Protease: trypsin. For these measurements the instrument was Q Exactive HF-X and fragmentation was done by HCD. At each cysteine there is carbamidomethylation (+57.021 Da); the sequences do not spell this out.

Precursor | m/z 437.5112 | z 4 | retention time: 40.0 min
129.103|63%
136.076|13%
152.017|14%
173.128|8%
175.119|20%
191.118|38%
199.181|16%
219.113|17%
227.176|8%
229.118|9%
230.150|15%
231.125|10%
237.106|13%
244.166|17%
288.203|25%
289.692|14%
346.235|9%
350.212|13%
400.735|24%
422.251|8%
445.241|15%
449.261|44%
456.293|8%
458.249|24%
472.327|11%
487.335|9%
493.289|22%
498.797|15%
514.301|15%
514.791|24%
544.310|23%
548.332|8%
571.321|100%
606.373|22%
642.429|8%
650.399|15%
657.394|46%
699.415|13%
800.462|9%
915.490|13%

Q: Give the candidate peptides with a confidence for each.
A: GKHVAILLDTKGPEIR
Estimated probability: 99%
Also possible: n/a

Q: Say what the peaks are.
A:
175.119: y(1)
199.181: int. IL-CO
227.176: int. IL
229.118: int. LD
230.150: int. TK
288.203: y(2)
350.212: y(6)(2+)
400.735: y(7)(2+)
422.251: b(4)
458.249: y(8)(2+)
493.289: b(5)
514.301: y(4)
514.791: y(9)(2+)
571.321: y(5)
606.373: b(6)
699.415: y(6)
800.462: y(7)
915.490: y(8)

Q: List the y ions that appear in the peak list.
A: y1, y2, y4, y5, y6, y7, y8 and y9.

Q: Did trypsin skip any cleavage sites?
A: Number missed: 2, directly after K2 and K11.